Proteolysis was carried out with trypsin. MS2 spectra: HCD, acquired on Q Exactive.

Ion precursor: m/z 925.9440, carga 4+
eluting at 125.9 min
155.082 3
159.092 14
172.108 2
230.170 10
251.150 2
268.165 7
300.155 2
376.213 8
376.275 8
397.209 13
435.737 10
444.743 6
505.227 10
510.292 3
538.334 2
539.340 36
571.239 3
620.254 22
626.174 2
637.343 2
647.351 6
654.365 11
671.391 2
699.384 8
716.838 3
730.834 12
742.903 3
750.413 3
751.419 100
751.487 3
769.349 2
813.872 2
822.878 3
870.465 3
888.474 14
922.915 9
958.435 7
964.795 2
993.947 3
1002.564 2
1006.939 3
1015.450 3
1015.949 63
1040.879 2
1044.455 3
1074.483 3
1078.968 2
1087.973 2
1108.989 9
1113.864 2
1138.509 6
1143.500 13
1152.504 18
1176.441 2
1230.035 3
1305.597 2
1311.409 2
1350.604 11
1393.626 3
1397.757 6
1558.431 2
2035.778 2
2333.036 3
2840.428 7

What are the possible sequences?
[TMT6plex]-C[Carbamidomethyl]DDSPRTPSNTPSAEADWSPGLELHPDYK[TMT6plex], 0.99

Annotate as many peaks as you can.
{"y1": 376.275, "y2": 539.340, "y3": 654.365, "y4": 751.419, "y4^2+": 376.213, "y5": 888.474, "y5^2+": 444.743, "y10": 1397.757, "y10^2+": 699.384, "y11^2+": 742.903, "b2": 505.227, "b3": 620.254, "b11^2+": 730.834, "b13^2+": 822.878, "b15^2+": 922.915, "b16^2+": 958.435, "b17^2+": 1015.949, "b18^2+": 1108.989, "b19^2+": 1152.504, "b23^2+": 1350.604, "y3-17": 637.343, "y5-18": 870.465, "y5-18^2+": 435.737, "b7-17": 1044.455, "b13-18^2+": 813.872, "b17-18^2+": 1006.939, "b19-18^2+": 1143.500, "internal-PG": 155.082, "internal-LH": 251.150, "internal-PGL": 268.165, "internal-GLE": 300.155, "internal-PGLE": 397.209, "internal-PGLEL": 510.292, "internal-PSAEAD": 571.239, "internal-PGLELH": 647.351, "imm(W)": 159.092, "intact tag": 230.170}

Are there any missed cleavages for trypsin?
1; cleavage was missed after R6.